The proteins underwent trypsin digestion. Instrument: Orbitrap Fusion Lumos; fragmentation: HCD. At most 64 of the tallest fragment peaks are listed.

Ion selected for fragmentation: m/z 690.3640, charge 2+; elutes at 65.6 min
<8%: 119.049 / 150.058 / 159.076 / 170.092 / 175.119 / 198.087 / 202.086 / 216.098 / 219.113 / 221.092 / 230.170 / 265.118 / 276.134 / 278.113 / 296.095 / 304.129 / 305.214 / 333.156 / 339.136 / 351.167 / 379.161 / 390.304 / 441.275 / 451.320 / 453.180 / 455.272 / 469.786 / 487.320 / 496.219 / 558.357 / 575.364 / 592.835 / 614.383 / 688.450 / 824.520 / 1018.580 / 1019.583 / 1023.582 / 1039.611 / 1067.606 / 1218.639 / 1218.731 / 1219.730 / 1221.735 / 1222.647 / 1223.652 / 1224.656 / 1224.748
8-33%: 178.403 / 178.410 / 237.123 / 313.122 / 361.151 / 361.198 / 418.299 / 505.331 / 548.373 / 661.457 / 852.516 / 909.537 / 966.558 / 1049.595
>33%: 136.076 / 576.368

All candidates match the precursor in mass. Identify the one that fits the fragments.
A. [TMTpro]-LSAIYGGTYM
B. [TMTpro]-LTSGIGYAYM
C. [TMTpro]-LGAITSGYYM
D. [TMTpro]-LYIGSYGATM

Choice A, [TMTpro]-LSAIYGGTYM. Number of matched b and y ions: 9 for A, 4 for B, 4 for C and 3 for D.

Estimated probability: 0.99
Peaks accounted for: 136.08 -> imm(Y); 576.37 -> b3; 852.52 -> b5; 313.12 -> y2; 1049.60 -> b8-H2O; 418.30 -> b1; 966.56 -> b7; 505.33 -> b2; 237.12 -> internal-TY-CO; 909.54 -> b6; 548.37 -> a3; 1067.61 -> b8; 558.36 -> b3-H2O; 198.09 -> internal-GGT-H2O; 278.11 -> internal-YGG; 221.09 -> internal-YG; 1039.61 -> a8; 390.30 -> a1; 150.06 -> y1; 824.52 -> a5; 216.10 -> internal-GGT; 265.12 -> internal-TY; 305.21 -> intact tag; 487.32 -> b2-H2O; 379.16 -> internal-YGGT; 453.18 -> y4-H2O; 159.08 -> internal-SA